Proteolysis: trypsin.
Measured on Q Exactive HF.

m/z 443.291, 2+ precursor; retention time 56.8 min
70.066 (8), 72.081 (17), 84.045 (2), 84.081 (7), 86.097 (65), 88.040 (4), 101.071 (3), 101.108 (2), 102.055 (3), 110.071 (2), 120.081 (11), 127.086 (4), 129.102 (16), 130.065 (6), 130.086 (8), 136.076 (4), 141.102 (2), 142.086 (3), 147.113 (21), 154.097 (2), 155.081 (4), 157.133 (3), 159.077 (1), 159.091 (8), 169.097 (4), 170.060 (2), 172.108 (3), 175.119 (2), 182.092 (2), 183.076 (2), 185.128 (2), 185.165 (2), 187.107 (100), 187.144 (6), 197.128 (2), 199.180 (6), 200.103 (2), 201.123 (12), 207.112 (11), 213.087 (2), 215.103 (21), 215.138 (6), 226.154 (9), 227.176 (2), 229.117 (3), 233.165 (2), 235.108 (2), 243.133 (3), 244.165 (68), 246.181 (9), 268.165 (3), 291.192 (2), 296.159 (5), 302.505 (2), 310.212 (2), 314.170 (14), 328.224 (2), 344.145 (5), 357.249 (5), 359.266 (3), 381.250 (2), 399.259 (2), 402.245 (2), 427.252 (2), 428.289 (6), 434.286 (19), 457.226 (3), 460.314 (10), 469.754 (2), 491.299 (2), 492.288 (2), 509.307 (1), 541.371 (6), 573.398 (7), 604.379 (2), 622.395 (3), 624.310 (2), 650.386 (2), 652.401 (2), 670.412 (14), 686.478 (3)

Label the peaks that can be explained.
72.081 [imm V]; 84.045 [imm Q-NH3]; 84.081 [imm K-NH3]; 86.097 [imm L/I]; 101.071 [a1]; 101.108 [imm K]; 129.102 [y1-H2O]; 130.086 [y1-NH3]; 147.113 [y1]; 172.108 [a2]; 182.092 [b2-H2O]; 183.076 [b2-NH3]; 200.103 [b2]; 246.181 [y2]; 296.159 [b3-NH3]; 310.212 [internal-LLT-H2O]; 328.224 [internal-LLT]; 359.266 [y3]; 399.259 [internal-ALLT]; 434.286 [precursor-H2O(2+)]; 460.314 [y4]; 509.307 [b5-H2O]; 573.398 [y5]; 622.395 [b6-H2O]; 686.478 [y6]

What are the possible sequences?
QALLTLVK
Match probability: 0.99
Another precursor seems to contribute: DVELAIPK (2+, m/z 442.76): 215.103 [b2]; 244.165 [y2]; 344.145 [b3]; 357.249 [y3]; 428.289 [y4]; 457.226 [b4]; 541.371 [y5]; 670.412 [y6]